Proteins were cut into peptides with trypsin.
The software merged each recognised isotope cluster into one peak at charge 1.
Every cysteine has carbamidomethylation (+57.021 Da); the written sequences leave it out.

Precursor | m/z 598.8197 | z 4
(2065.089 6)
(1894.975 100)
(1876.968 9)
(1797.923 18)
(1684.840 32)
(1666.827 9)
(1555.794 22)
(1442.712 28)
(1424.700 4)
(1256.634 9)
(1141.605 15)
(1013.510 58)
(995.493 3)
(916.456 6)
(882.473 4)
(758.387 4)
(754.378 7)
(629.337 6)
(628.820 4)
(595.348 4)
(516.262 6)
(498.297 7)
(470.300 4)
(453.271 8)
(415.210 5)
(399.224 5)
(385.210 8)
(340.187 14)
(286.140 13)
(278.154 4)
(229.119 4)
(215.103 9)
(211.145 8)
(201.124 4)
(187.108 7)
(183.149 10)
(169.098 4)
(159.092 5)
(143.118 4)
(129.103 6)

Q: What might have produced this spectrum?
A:
- VDLGIPLELWDKPSAEITHMK [0.99]

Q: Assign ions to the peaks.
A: 129.10 = y1-H2O, 159.09 = immonium W, 183.15 = internal-IP-CO, 187.11 = a2, 201.12 = internal-DL-CO, 211.15 = internal-IP, 215.10 = b2, 229.12 = internal-DL, 278.15 = y2, 286.14 = internal-DLG, 340.19 = internal-PLE, 385.21 = b4, 399.22 = internal-DLGI, 415.21 = y3, 453.27 = internal-IPLE, 470.30 = a5, 498.30 = b5, 516.26 = y4, 595.35 = b6, 628.82 = y11²⁺, 754.38 = internal-PLELWD, 758.39 = y6, 882.47 = b16²⁺, 916.46 = y8, 995.49 = y9-H2O, 1013.51 = y9, 1141.61 = y10, 1256.63 = y11, 1424.70 = y12-H2O, 1442.71 = y12, 1555.79 = y13, 1666.83 = y14-H2O, 1684.84 = y14, 1797.92 = y15, 1876.97 = y16-H2O, 1894.98 = y16, 2065.09 = y18

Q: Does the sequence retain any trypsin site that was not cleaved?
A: No, none.

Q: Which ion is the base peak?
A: m/z 1894.975 is identified as y16, representing the last 16 residues (PLELWDKPSAEITHMK), charge 1+.

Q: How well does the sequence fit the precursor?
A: The deviation from the calculated m/z of 598.8200 is -0.5 ppm.